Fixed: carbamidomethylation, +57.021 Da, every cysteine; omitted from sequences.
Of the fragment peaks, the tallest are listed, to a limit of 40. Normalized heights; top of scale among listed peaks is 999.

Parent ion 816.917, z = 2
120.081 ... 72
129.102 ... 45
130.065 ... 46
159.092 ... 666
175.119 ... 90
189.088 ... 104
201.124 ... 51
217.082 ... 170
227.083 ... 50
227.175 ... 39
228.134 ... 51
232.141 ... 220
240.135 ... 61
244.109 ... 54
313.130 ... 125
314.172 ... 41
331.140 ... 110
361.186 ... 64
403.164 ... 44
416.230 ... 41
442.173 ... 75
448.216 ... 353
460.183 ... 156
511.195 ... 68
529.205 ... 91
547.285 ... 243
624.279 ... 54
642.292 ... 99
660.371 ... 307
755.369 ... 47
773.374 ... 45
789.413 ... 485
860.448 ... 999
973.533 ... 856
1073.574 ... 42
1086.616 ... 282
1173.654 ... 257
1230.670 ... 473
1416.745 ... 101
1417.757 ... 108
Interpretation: SEWGSLLAELVSEGR
Estimated confidence: 99%
Modified residues: none
Formula: C71H113N19O25
Calculated mass: 1631.8155 Da
Bonds covered: 13 of 14
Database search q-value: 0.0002
Precursor neutral mass: 1631.819 Da
Residues whose order the peaks leave open: S1-E2
Fragment matches: 159.092 imm W, 175.119 y1, 189.088 a2, 201.124 int(SL), 217.082 b2, 227.175 int(LL), 232.141 y2, 244.109 int(WG), 313.130 int(WGS-H2O), 314.172 int(LAE), 331.140 int(WGS), 361.186 y3, 403.164 b3, 442.173 b4-H2O, 448.216 y4, 460.183 b4, 529.205 b5-H2O, 547.285 y5, 642.292 b6-H2O, 660.371 y6, 755.369 b7-H2O, 789.413 y7, 860.448 y8, 973.533 y9, 1086.616 y10, 1173.654 y11, 1230.670 y12, 1416.745 y13, 1417.757 y13 M+1

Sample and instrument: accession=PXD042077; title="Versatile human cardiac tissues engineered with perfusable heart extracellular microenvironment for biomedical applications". Sample: Sus scrofa domesticus. Porcine hearts decellularized and processed to ECM hydrogel; bottom-up proteomics digestion; LC-MS/MS on Q Exactive HF. The sample: material: decellularized heart extracellular matrix hydrogel. Proteolysis: trypsin. Instrument: Q Exactive HF (fragmentation by HCD).